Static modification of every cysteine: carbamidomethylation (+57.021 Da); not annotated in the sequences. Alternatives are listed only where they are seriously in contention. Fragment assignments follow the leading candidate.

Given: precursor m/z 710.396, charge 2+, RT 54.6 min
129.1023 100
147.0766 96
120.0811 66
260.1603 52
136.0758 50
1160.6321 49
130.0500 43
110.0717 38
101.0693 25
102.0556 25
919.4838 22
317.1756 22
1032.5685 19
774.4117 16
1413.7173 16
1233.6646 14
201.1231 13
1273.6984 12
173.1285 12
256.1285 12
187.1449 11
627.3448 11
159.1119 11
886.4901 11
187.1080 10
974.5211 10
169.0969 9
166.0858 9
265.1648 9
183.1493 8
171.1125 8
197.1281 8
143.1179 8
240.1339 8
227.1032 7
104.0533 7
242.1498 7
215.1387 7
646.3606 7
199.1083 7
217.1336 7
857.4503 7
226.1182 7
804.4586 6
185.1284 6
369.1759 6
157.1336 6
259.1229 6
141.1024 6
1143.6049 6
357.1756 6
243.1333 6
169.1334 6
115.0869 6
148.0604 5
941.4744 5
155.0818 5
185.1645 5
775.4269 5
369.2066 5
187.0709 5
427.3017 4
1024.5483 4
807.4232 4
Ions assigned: 147.0766: y1+ +Q | 260.1603: y2+ +I | 886.4901: y8+ | 1233.6646: y11+ +SIF | 187.1080: b2+ +VS | 804.4586: b8+ | 919.4838: b9+ +D | 1032.5685: b10+ +L | 1160.6321: b11+ +Q | 1273.6984: b12+ +I | 130.0500: y1-NH3+ | 242.1498: y2-H2O+ | 243.1333: y2-NH3+ | 169.0969: b2-H2O+ | 256.1285: b3-H2O+ | 369.2066: b4-H2O+ | 1143.6049: b11-NH3+ | 159.1119: a2+ | 173.1285: int SI-CO | 187.0709: int AD | 201.1231: int SI | 357.1756: int DLQ | 101.0693: imm Q | 120.0811: imm F
Candidate: VSSIFKAADLQIQ (very strong, 99%)
Chemical formula: C64H106N16O20
Calculated mass: 1418.7769 Da
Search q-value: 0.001
Order not fixed by the main ion series: V1-S2, S3-F5, K6-A8

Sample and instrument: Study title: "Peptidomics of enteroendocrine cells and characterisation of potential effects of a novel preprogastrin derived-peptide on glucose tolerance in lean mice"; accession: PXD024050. The sample comes from Mus musculus. Prep note: protease digestion skipped. Instrument for these spectra: Q Exactive.